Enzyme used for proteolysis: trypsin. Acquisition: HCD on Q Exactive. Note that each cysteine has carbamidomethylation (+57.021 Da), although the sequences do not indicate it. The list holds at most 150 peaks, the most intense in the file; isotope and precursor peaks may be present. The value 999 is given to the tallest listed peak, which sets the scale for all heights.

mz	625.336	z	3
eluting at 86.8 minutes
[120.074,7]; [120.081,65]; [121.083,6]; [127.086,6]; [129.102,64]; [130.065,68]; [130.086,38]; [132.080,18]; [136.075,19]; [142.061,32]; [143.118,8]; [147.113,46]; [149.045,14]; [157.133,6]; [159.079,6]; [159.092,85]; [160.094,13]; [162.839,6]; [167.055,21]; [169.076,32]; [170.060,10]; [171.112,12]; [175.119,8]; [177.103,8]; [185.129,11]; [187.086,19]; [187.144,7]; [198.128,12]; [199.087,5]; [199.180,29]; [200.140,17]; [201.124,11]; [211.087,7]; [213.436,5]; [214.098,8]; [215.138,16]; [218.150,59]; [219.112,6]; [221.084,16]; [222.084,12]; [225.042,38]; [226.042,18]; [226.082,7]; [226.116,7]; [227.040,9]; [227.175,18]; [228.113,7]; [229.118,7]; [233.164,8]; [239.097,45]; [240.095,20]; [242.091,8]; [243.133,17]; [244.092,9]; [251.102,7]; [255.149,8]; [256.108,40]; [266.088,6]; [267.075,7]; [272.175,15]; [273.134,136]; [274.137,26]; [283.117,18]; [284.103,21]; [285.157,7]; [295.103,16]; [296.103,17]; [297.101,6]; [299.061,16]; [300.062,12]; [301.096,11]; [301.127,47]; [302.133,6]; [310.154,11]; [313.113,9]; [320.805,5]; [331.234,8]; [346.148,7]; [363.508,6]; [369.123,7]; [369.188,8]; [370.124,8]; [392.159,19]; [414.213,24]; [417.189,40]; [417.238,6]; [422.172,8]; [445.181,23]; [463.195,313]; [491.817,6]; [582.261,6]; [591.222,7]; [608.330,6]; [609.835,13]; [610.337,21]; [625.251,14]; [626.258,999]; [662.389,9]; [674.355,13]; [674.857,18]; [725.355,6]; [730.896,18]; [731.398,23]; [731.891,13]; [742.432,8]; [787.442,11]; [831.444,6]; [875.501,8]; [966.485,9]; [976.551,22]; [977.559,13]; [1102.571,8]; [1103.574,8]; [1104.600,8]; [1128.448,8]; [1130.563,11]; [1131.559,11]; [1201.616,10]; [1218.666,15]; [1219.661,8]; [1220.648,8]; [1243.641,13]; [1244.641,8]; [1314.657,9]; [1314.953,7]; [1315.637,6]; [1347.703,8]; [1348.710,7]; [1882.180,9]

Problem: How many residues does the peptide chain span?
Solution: 16 amino acid residues.

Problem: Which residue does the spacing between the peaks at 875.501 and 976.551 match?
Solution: Measured gap 101.050 versus residue mass 101.048: a match to threonine (T).

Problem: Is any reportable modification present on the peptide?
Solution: Nope.

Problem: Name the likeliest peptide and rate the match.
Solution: NWILENQTGRPSFIAK [firm]

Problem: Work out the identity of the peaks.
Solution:
- a2, 273.134
- Imm-W, 159.092
- Imm-F, 120.081
- y1-H2O, 129.102
- y2, 218.150
- b2, 301.127
- y1, 147.113
- y1-NH3, 130.086
- a2 13C, 274.137
- b3, 414.213
- y13++ 13C, 731.398
- y9, 976.551
- b2-NH3, 284.103
- y12++ 13C, 674.857
- y13++, 730.896
- b2-H2O, 283.117
- y2-H2O, 200.140
- y11, 1218.666
- y9 13C, 977.559
- y12++, 674.355
- Imm-W 13C, 160.094
- y11++, 609.835
- y14++, 787.442
- y2-NH3, 201.124
- y11-NH3, 1201.616
- y6, 662.389
- y10, 1104.600
- y3, 331.234
- y12, 1347.703
- y8, 875.501
- y11 13C, 1219.661
- y12 13C, 1348.710
- b2 13C, 302.133
- Imm-F 13C, 121.083

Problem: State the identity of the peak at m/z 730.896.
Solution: The signal at m/z 730.896 is annotated y13++: the last 13 residues (LENQTGRPSFIAK), charge 2+.

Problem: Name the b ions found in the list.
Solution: b2 and b3.

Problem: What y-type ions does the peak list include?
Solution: y1, y2, y3, y6, y8, y9, y10, y11, y12, y13 and y14.

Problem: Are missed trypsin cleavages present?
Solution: No missed cleavages.